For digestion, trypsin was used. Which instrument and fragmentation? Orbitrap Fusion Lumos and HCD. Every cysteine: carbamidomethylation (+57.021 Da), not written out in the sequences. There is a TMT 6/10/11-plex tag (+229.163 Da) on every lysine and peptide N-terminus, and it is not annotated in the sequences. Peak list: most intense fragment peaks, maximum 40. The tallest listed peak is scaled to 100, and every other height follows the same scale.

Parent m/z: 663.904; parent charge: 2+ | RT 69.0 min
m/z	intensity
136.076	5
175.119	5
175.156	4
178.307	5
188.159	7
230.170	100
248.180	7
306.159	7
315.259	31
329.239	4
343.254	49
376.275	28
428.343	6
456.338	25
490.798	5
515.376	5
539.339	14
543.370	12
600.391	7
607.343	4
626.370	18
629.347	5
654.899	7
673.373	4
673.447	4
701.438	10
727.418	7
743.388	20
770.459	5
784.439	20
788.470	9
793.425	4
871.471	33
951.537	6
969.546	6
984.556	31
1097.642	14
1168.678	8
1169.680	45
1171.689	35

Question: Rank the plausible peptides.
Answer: LLSGTSYK (99%)

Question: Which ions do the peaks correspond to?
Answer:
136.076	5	imm Y
175.119	5	none
175.156	4	none
178.307	5	none
188.159	7	none
230.170	100	whole tag
248.180	7	none
306.159	7	none
315.259	31	a1+
329.239	4	none
343.254	49	b1+
376.275	28	y1+
428.343	6	a2+
456.338	25	b2+
490.798	5	none
515.376	5	a3+
539.339	14	y2+
543.370	12	b3+
600.391	7	b4+
607.343	4	none
626.370	18	y3+
629.347	5	none
654.899	7	precursor-H2O++
673.373	4	none
673.447	4	a5+
701.438	10	b5+
727.418	7	y4+
743.388	20	none
770.459	5	b6-H2O+
784.439	20	y5+
788.470	9	b6+
793.425	4	none
871.471	33	y6+
951.537	6	b7+
969.546	6	none
984.556	31	y7+
1097.642	14	none
1168.678	8	none
1169.680	45	none
1171.689	35	none

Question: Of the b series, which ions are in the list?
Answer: b1, b2, b3, b4, b5, b6 and b7.

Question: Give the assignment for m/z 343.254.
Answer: m/z 343.254, ion b1+, the first residue (L), charge 1+.

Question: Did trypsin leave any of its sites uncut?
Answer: No, none.

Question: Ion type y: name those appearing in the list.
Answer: y1, y2, y3, y4, y5, y6 and y7.